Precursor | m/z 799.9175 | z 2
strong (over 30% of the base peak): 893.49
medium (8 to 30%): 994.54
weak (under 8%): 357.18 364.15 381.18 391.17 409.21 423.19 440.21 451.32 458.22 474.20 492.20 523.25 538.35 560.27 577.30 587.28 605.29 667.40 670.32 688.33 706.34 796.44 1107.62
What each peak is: 451.32 (y1), 538.35 (y2), 667.40 (y3), 796.44 (y4), 893.49 (y5), 994.54 (y6), 1107.62 (y7), 364.15 (b3), 492.20 (b4), 605.29 (b5), 706.34 (b6), 474.20 (b4-H2O), 587.28 (b5-H2O), 688.33 (b6-H2O), 577.30 (a5), 357.18 (internal DQL), 458.22 (internal DQLT)
Plausible peptides:
1. TFDQLTPEESK[TMTpro] (confidence 0.99)
PTMs: a TMTpro tag on K11 | Chemical formula: C64[13C]7H112N14[15N]2O25 | Calculated mass: 1597.8160 Da | Mass error: +2.8 ppm | Backbone bonds with an ion: 8 of 10 | Protein: Calumenin (CALU, O43852) | Precursor neutral mass: 1597.820 Da

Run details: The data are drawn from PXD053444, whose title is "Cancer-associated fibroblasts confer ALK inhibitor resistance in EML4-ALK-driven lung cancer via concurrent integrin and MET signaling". The sample under study is from Homo sapiens. Recorded for this sample: run type: fraction series; extract: whole proteome (no phospho-enrichment); tmt channels: vehicle (DMSO) or ALK inhibitor (AL1), monoculture or coculture with fibroblasts, 4 replicates each; fraction: 03. Cleaved with trypsin. Instrument for these spectra: Q Exactive.